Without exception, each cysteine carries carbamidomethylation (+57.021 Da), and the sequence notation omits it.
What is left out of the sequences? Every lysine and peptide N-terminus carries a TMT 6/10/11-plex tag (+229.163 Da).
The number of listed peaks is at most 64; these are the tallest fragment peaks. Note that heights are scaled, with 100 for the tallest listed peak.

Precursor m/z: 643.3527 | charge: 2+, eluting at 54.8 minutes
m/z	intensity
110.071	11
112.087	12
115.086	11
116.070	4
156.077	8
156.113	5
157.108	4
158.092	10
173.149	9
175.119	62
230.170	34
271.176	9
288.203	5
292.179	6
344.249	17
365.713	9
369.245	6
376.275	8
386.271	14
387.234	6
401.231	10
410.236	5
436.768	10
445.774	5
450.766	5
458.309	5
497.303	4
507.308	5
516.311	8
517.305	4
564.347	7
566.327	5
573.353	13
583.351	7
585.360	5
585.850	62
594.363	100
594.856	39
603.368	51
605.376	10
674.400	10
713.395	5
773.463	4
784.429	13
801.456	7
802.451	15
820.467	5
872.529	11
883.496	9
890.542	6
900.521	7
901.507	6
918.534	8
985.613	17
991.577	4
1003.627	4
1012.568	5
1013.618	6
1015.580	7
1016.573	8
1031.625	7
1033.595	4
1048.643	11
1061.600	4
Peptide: RQS[+79.9663]FAVLR
Confidence in the match: 99%
Modified residues: phosphorylation on S3; Elemental formula: C51[13C]4H94N16[15N]O16P; Monoisotopic mass: 1284.6907 Da; Error: +0.1 ppm; Intensity explained: 43%; Backbone bonds with an ion: 5 of 7; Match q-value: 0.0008; Protein match: Protein phosphatase Slingshot homolog 3 (SSH3, Q8TE77); Protein positions: 35-42; Residues the ladder does not order: Q2-S3, A5-V6
Peak labels: 175.119 -> y1; 288.203 -> y2; 458.309 -> y4; 605.376 -> y5; 386.271 -> b1; 157.108 -> y1-H2O; 158.092 -> y1-NH3; 271.176 -> y2-NH3; 674.400 -> y6-H3PO4; 802.451 -> y7-H3PO4; 497.303 -> b2-NH3; 583.351 -> b3-H3PO4; 365.713 -> b4-H3PO4^2; 801.456 -> b5-H3PO4; 401.231 -> b5-H3PO4^2; 900.521 -> b6-H3PO4; 450.766 -> b6-H3PO4^2; 507.308 -> b7-H3PO4^2; 594.363 -> p-H3PO4^2; 112.087 -> imm(R-NH3); 230.170 -> intact tag

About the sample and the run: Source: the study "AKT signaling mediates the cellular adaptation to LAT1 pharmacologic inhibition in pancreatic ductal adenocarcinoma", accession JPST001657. This sample is of Homo sapiens origin. Proteins were digested with trypsin. The measurements were made on Q Exactive.